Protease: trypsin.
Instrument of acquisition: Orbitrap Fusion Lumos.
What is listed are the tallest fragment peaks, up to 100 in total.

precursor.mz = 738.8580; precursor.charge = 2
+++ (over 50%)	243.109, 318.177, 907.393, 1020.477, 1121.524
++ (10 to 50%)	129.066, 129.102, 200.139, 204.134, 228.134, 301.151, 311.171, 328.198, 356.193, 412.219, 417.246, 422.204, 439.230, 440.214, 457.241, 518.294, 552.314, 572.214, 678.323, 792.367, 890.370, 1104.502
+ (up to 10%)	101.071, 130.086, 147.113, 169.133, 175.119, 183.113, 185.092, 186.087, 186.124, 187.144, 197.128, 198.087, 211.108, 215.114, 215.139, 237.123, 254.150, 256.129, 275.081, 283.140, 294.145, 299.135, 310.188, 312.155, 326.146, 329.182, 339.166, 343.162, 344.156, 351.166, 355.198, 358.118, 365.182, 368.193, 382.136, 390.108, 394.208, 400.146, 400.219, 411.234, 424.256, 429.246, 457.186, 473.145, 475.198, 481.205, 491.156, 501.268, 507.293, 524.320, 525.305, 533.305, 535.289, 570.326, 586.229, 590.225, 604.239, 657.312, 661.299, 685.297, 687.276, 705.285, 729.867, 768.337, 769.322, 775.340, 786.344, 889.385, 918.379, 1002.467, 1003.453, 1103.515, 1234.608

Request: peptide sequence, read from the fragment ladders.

With m/z 738.8580 and charge 2+, the precursor has a neutral mass of 1475.701 Da.

y series | from C-terminus | start H2O + H+ (19.018):
y1 147.113: +128.095 = K
y2 204.134: +57.021 = G
y3 318.177: +114.043 = N
y4 417.246: +99.069 = V
y5 518.294: +101.048 = T
y6 678.323: +160.029 = C(+57.02)
y7 792.367: +114.044 = N
y8 907.393: +115.026 = D
y9 1020.477: +113.084 = L/I
y10 1121.524: +101.047 = T
y11 1234.608: +113.084 = L/I
From the last y ion up to MH+: 242.10 = a mass that would fit N + Q

b ladder from the N-terminus, baseline proton = 1.007:
b(n) 129.066: +128.059 = a mass that would fit Q, or A + G
b(n) 243.109: +114.043 = N
b(n) 356.193: +113.084 = L/I
b(n) 457.241: +101.048 = T
b(n) 570.326: +113.085 = L/I

Together the steps give <gap 128.059>NLTLDNC(+57.02)TVNGK, with each open stretch written as its mass. L = Leu or Ile.

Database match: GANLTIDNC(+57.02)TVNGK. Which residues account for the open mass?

128.059 Da is GA, whose residues add up to 128.059.
Total: 1475.704 Da calculated, 1475.701 Da from the precursor.

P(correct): 99%
Matched peaks: 101.071 is a2, 129.066 is b2, 129.102 is y1-H2O, 130.086 is y1-NH3, 147.113 is y1, 186.087 is internal AN, 186.124 is y2-H2O, 187.144 is internal LT-CO, 197.128 is internal LT-H2O, 200.139 is internal NL-CO, 204.134 is y2, 215.114 is a3, 215.139 is internal LT, 228.134 is internal NL, 243.109 is b3, 275.081 is internal NC(+57.02), 301.151 is y3-NH3, 311.171 is internal NLT-H2O, 318.177 is y3, 328.198 is a4, 329.182 is internal NLT, 339.166 is b4-NH3, 343.162 is internal IDN, 356.193 is b4, 390.108 is internal DNC(+57.02), 400.219 is y4-NH3, 417.246 is y4, 429.246 is a5, 439.230 is b5-H2O, 440.214 is b5-NH3, 457.241 is b5, 475.198 is internal NC(+57.02)TV, 491.156 is internal DNC(+57.02)T, 501.268 is y5-NH3, 518.294 is y5, 552.314 is b6-H2O, 570.326 is b6, 661.299 is y6-NH3, 678.323 is y6, 775.340 is y7-NH3, 792.367 is y7, 889.385 is y8-H2O, 890.370 is y8-NH3, 907.393 is y8, 1002.467 is y9-H2O, 1003.453 is y9-NH3, 1020.477 is y9, 1103.515 is y10-H2O, 1104.502 is y10-NH3, 1121.524 is y10, 1234.608 is y11